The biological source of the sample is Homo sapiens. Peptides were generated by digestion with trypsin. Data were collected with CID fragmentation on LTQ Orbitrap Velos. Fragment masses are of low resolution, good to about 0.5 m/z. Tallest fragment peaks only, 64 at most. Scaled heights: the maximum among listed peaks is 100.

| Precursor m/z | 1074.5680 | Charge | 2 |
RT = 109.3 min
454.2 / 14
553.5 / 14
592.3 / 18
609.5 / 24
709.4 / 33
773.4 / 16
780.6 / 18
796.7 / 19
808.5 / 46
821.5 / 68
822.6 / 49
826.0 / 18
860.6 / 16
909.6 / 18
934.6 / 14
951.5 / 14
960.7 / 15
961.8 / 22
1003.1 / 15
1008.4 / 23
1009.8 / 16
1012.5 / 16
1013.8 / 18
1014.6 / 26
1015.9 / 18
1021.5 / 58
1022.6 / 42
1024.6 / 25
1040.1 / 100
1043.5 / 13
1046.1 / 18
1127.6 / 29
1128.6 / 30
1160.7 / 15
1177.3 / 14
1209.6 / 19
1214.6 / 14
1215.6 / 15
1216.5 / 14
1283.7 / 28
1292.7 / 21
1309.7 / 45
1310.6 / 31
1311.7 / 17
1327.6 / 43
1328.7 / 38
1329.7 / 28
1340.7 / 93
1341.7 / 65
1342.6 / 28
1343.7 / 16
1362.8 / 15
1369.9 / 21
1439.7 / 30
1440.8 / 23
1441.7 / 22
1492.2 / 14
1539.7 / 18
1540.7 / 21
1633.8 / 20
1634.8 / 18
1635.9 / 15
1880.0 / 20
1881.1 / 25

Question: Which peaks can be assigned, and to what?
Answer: y5+ at 609.5 | y7+ +PD at 821.5 | y8+ +L at 934.6 | y9+ +S at 1021.5 | y11+ +FD at 1283.7 | y12+ +G at 1340.7 | y13+ +V at 1439.7 | y15+ +GH at 1633.8 | b7+ at 709.4 | b8+ +V at 808.5 | b10+ +GF at 1012.5 | b11+ +D at 1127.6 | b12+ +S at 1214.6 | b13+ +L at 1327.6 | b15+ +PD at 1539.7 | b18+ +QLV at 1880.0 | y5-NH3+ at 592.3 | b13-H2O+ at 1309.7 | y9+ 13C at 1022.6 | b13-H2O+ 13C at 1310.6 | b13+ 13C at 1328.7 | y12+ 13C at 1341.7 | y13+ 13C at 1440.8 | b15+ 13C at 1540.7 | y15+ 13C at 1634.8 | b18+ 13C at 1881.1

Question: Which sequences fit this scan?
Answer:
1) NLSLSGHVGFDSLPDQLVNK(+8)	firm, 99%

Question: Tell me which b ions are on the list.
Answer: b7, b8, b10, b11, b12, b13, b15 and b18.

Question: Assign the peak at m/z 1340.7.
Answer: The ion at m/z 1340.7 is y12+, corresponding to the last 12 residues (GFDSLPDQLVNK), charge 1+.

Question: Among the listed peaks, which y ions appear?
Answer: y5, y7, y8, y9, y11, y12, y13 and y15.